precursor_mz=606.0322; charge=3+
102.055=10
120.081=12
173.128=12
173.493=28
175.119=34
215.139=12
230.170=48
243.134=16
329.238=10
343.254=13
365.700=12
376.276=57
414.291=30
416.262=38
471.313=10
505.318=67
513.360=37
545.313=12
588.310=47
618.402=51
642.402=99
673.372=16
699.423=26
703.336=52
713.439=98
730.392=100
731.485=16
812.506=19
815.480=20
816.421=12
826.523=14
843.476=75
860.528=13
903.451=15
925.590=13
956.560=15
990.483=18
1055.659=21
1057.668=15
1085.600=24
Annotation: 376.28 = y1 +K[+229.1629], 505.32 = y2 +E, 618.40 = y3 +L, 731.49 = y4 +I, 860.53 = y5 +E, 329.24 = b1 +[+229.1629]-V, 545.31 = b3 +SE, 673.37 = b4 +Q, 730.39 = b5 +G, 843.48 = b6 +L, 956.56 = b7 +I, 1085.60 = b8 +E, 815.48 = a6, 102.06 = immonium E, 230.17 = cleaved tag
Suggested sequence: [+229.1629]-VSEQGLIEILEK[+229.1629]
How sure: confident
Calculated mass: 1815.0759 Da
Error: -0.6 ppm
Backbone bonds with an ion: 10 of 11
Neutral mass: 1815.075 Da
Likely interfering peptide: [+229.1629]-LAVEALSSLDGDLAGR, 3+, precursor 606.00. Ions: 175.12 = y1, 414.29 = b2, 416.26 = y4, 513.36 = b3, 588.31 = y6, 642.40 = b4, 703.34 = y7, 713.44 = b5, 816.42 = y8, 826.52 = b6, 903.45 = y9, 990.48 = y10

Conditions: Species sampled: Sus scrofa domesticus. Sample details: strain: Large White; material: myocardial tissue. Protein digestion was performed with trypsin. Precursors were fragmented using HCD; instrument: Orbitrap Fusion.